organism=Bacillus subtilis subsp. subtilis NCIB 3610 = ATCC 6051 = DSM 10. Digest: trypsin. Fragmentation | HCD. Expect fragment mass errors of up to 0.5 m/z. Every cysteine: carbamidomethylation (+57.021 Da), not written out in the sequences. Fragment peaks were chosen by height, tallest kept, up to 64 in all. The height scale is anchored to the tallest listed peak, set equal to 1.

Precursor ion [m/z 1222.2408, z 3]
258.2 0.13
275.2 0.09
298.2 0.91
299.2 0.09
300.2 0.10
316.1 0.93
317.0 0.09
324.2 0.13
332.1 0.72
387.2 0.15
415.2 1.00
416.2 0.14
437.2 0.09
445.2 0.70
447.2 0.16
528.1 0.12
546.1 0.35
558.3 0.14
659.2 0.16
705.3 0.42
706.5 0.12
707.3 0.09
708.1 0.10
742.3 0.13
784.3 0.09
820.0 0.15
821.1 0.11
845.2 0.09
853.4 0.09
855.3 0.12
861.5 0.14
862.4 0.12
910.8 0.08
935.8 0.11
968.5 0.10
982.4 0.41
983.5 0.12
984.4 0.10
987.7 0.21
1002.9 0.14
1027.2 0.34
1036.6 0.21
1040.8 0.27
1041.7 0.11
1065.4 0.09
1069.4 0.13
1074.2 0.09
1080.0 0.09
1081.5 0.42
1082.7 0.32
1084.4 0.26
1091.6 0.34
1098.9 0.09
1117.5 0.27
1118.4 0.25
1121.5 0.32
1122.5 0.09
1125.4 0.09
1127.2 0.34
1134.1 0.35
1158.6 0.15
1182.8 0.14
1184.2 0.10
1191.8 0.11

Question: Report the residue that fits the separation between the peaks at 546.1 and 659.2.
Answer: With a residue mass of 113.1, leucine or isoleucine (L/I) matches the gap of 113.1.

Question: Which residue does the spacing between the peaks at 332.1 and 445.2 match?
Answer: Observed 113.1, residue mass 113.1, matched to leucine or isoleucine (L/I).

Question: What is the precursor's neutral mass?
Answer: 3663.701 Da; that is (m/z − 1.00728) times 3.

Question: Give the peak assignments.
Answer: 275.2: y2 +QK; 332.1: y3 +G; 445.2: y4 +I; 558.3: y5 +I; 705.3: y6 +F; 1121.5: y10; 742.3: y14^2+; 861.5: y16^2+ +HT; 1098.9: y21^2+; 1134.1: y22^2+ +A; 1191.8: y23^2+ +D; 1084.4: y31^3+; 316.1: b3 +DSL; 415.2: b4 +V; 546.1: b5 +M; 659.2: b6 +L; 982.4: b9 +GEH; 1081.5: b10 +V; 1091.6: b21^2+; 1127.2: b22^2+ +A; 528.1: b5-H2O; 910.8: y17^2+ or b27^3+; 1040.8: b20^2+ or y30^3+; 416.2: b4 iso1; 706.5: y6 iso1; 983.5: b9 iso1; 1082.7: b10 iso1; 1122.5: y10 iso1

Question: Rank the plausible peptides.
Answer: DSLVMLGEHVTTDAGTGCVHTAPGHGEDDFIIGQK (confidence 99%)

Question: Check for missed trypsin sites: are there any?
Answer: Zero missed sites.

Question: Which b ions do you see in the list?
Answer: b3, b4, b5, b6, b9, b10, b21 and b22.